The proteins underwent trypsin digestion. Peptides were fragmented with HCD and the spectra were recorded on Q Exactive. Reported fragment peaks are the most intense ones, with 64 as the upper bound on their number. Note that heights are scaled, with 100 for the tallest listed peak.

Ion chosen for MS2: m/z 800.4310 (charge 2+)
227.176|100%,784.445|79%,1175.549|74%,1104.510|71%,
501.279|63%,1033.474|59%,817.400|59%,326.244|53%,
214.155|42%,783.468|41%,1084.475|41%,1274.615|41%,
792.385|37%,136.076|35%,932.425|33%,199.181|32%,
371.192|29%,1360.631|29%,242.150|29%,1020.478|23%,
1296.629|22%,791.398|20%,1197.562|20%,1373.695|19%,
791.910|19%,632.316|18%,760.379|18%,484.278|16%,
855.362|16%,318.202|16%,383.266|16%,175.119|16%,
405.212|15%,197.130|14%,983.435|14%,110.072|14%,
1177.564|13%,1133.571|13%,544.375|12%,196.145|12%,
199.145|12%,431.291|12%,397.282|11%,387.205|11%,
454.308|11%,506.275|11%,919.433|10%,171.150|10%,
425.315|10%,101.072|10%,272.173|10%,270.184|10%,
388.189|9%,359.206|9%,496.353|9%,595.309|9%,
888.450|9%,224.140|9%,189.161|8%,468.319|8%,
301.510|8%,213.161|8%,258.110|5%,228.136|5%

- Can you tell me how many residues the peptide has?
  15 residues in total.

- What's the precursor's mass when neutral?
  1598.847 Da. Working: subtract the proton mass 1.00728 from the m/z, then multiply by 2.

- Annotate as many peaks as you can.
  y1 175.119 | y4 501.279 | y5 632.316 | y6 760.379 | y7 817.400 | y8 932.425 | y9 1033.474 | y10 1104.510 | y11 1175.549 | y12 1274.615 | y13 1373.695 | b2 227.176 | b3 326.244 | b4 425.315 | b5 496.353 | b8 783.468 | a2 199.181 | precursor-NH3++ 791.910 | int(VV-CO) 171.150 | int(VV) 199.145 | int(LV) 213.161 | int(VAA) 242.150 | int(VVA) 270.184 | int(LVVA) 383.266 | imm. Q 101.072

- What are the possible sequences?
  ILVVAATDGQMPQTR (confidence 98%)

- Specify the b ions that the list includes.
  b2, b3, b4, b5 and b8.

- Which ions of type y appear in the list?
  y1, y4, y5, y6, y7, y8, y9, y10, y11, y12 and y13.

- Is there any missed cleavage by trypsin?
  The peptide contains none.